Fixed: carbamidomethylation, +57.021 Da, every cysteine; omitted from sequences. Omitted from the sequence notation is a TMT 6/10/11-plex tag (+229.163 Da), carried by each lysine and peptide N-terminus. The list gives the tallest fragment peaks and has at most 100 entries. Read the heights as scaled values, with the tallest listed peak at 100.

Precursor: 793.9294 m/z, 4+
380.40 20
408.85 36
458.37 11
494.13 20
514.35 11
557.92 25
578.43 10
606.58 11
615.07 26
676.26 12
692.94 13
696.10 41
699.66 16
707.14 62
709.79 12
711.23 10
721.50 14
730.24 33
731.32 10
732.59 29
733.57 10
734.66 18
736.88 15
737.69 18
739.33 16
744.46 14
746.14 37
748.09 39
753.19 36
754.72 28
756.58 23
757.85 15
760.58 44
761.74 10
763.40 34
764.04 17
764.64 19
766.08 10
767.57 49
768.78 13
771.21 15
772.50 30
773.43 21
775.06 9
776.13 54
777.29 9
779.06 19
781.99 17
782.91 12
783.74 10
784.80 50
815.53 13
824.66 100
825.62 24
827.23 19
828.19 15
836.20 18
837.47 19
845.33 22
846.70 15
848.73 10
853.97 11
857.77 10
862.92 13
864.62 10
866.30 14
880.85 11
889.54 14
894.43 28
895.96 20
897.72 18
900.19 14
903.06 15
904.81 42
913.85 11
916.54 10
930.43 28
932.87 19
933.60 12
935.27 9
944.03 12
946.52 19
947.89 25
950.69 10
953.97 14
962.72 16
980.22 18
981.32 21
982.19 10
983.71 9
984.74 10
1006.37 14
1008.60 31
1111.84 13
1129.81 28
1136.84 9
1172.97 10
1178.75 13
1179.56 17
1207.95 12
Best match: LPEGTTYEEYLGAEYLQAVGNIRK 0.99
Modified residues: only the fixed ones; Elemental formula: C138[13C]8H228N32[15N]2O44; Calculated monoisotopic mass: 3171.6858 Da; Precursor mass error: +0.9 ppm; Cleavages seen: 6 of 23; Order taken from the database: L1-E9, Y10-L11, G12-A13, Y15-A18, G20-K24
Fragment annotation: 408.85 [y5 2+], 696.10 [y10 2+], 760.58 [y11 2+], 824.66 [y13 2+], 962.72 [y15 2+], 1129.81 [b18 2+]

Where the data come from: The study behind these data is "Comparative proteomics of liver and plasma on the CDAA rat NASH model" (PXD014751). The sample originates from Rattus norvegicus. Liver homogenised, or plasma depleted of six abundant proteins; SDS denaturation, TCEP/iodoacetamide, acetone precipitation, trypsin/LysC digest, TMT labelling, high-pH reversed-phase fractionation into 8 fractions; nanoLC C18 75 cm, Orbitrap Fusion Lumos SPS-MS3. Conditions of this sample: strain: Han Wistar (RjHan:WI); time: 12 weeks on diet; diet: CDAA and CSAA animals mixed in one TMT plex. The peptides result from digestion with trypsin. Spectra from Orbitrap Fusion Lumos, fragmentation method CID. Low-resolution MS/MS; allow 0.5 m/z on fragment masses.